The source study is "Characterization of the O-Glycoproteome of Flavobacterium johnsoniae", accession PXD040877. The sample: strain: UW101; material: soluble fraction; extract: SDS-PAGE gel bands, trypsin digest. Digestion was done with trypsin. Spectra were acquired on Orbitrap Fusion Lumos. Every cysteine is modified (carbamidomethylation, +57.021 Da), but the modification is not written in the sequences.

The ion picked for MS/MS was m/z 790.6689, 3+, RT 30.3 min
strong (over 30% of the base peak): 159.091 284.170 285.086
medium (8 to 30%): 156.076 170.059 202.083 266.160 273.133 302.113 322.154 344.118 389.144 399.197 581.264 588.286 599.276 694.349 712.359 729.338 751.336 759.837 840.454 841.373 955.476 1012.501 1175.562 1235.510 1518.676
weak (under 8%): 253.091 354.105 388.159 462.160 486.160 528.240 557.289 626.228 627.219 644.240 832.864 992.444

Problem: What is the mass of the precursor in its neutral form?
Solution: 2368.985 Da [(m/z − 1.00728) × 3].

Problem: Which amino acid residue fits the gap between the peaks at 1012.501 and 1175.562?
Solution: The spacing comes out at 163.061. That corresponds to tyrosine (Y), residue mass 163.063.

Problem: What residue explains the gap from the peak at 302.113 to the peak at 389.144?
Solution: The gap amounts to 87.031; the matching residue is serine (S) at residue mass 87.032.

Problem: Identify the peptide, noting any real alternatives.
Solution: WDSNWYGGNDYGDKLAEDHK (firm, 99%)

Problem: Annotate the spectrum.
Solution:
imm(W)	159.09
y2	284.17
y2-H2O	266.16
y5	599.28
b2	302.11
y9	1012.50
y6	712.36
y7	840.45
y6-H2O	694.35
y15 2+	841.37
y10	1175.56
int. SN	202.08
y14 2+	759.84
y10 2+	588.29
y14	1518.68
y3	399.20
b3	389.14
y8	955.48
int. GGND	344.12
y5-H2O	581.26
int. DH	253.09
y4	528.24
int. SNW	388.16
y15-NH3 2+	832.86
b4-NH3	486.16

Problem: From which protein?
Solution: Small ribosomal subunit protein uS3 (rpsC, A5FMZ4), residues 18 to 37.

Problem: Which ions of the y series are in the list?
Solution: y2, y3, y4, y5, y6, y7, y8, y9, y10, y14 and y15.

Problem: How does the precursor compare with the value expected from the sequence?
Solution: We calculate m/z 790.6734, so the error is -5.7 ppm.

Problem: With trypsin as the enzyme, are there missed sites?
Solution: 1 found, after K14.